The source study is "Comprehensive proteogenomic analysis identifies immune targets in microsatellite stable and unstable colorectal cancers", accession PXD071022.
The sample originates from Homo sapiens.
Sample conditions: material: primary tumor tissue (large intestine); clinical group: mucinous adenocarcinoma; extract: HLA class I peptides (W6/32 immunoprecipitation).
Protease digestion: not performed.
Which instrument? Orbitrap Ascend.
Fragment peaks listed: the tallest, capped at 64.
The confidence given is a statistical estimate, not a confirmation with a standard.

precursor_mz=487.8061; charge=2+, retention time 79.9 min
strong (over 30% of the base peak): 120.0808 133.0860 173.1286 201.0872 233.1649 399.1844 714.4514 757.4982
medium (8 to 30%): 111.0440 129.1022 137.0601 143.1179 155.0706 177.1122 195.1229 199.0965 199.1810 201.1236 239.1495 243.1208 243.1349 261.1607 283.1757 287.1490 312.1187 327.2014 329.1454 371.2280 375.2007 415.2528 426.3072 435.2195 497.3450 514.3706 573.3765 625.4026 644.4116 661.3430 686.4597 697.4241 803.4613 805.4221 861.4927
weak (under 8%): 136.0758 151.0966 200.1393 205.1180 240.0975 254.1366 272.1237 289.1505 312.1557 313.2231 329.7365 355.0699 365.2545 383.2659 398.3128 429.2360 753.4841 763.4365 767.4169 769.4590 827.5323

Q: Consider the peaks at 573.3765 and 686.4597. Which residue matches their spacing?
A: Taking the difference yields 113.0832, in agreement with leucine or isoleucine (L/I), residue mass 113.0841.

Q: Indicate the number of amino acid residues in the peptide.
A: The peptide is 9 residues long.

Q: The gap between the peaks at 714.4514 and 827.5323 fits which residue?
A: The spacing comes out at 113.0809. That corresponds to leucine or isoleucine (L/I), residue mass 113.0841.

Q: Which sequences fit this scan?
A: FLAKLIAQA [confident]

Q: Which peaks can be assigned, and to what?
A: 233.1649 = a2+ | 120.0808 = imm. F | 714.4514 = y7+ | 757.4982 = b7+ | 201.0872 = y2-NH3+ | 686.4597 = b6+ | 426.3072 = int. LAKL | 697.4241 = y7-NH3+ | 261.1607 = b2+ | 573.3765 = b5+ | 827.5323 = y8+ | 272.1237 = y3-NH3+ | 289.1505 = y3+ | 313.2231 = int. LAK

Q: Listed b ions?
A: b2, b5, b6 and b7.

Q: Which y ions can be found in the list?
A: y3, y7 and y8.

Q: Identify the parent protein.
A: T-complex protein 1 subunit theta (CCT8, P50990), residues 178 to 186.

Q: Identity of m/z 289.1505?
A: m/z 289.1505 = y3+; the last 3 residues (AQA), charge 1+.